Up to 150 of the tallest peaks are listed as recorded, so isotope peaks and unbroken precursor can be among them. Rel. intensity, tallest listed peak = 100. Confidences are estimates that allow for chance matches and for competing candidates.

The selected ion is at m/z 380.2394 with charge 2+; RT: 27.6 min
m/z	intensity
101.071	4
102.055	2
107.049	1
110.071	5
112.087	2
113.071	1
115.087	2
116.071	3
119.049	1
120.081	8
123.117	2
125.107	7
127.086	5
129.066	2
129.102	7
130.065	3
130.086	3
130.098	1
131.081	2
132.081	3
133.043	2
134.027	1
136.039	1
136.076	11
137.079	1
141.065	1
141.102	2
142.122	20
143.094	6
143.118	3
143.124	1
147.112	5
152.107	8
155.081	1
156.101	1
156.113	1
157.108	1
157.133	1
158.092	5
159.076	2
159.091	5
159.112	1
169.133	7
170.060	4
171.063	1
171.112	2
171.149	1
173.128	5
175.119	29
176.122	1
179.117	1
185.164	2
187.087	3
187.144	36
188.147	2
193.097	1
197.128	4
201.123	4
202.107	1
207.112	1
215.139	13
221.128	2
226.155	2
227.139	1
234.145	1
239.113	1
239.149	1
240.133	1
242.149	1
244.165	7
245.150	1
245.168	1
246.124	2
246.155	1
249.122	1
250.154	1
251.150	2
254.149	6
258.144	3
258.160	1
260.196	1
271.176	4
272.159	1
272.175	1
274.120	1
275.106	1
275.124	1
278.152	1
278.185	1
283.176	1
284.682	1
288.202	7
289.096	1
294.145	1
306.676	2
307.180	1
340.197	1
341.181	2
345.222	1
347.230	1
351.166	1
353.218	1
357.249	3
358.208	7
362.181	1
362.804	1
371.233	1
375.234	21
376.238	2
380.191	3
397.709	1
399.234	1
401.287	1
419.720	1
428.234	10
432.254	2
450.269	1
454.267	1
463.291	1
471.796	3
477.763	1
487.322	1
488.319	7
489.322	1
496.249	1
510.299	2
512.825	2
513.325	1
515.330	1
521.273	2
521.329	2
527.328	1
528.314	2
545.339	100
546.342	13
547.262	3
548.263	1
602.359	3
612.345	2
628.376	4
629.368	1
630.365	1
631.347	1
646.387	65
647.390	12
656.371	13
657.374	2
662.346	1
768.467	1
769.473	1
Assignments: 175.119 y(1), 288.202 y(2), 375.234 y(3), 488.319 y(4), 545.339 y(5), 646.387 y(6), 215.139 b(2), 272.159 b(3), 157.108 y(1)-H2O, 158.092 y(1)-NH3, 271.176 y(2)-NH3, 358.208 y(3)-NH3, 527.328 y(5)-H2O, 528.314 y(5)-NH3, 628.376 y(6)-H2O, 629.368 y(6)-NH3, 197.128 b(2)-H2O, 254.149 b(3)-H2O, 454.267 b(5)-H2O, 187.144 a(2), 244.165 a(3), 371.233 precursor-H2O^2, 131.081 internal TG-CO, 141.065 internal TG-H2O, 143.118 internal GI-CO, 159.076 internal TG, 171.112 internal GI, 173.128 internal IS-CO, 201.123 internal IS, 240.133 internal GIS-H2O, 258.144 internal GIS, 112.087 Imm-R-NH3, 176.122 y(1) isotope, 188.147 a(2) isotope, 245.168 a(3) isotope, 376.238 y(3) isotope, 489.322 y(4) isotope, 546.342 y(5) isotope, 647.390 y(6) isotope
First choice: LTGISIR
Confidence: 0.90
Modifications: none
Formula: C33H62N10O10
Precursor error: -1.0 ppm
Intensity explained: 60%
Backbone bonds with an ion: 6 of 6
Neutral mass: 758.464 Da
Stretches of unproven order: none

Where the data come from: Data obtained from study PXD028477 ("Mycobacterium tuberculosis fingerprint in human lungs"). The study covers Homo sapiens and Mycobacterium tuberculosis H37Rv. The proteins were cleaved with trypsin. Acquisition was done on Q Exactive HF-X.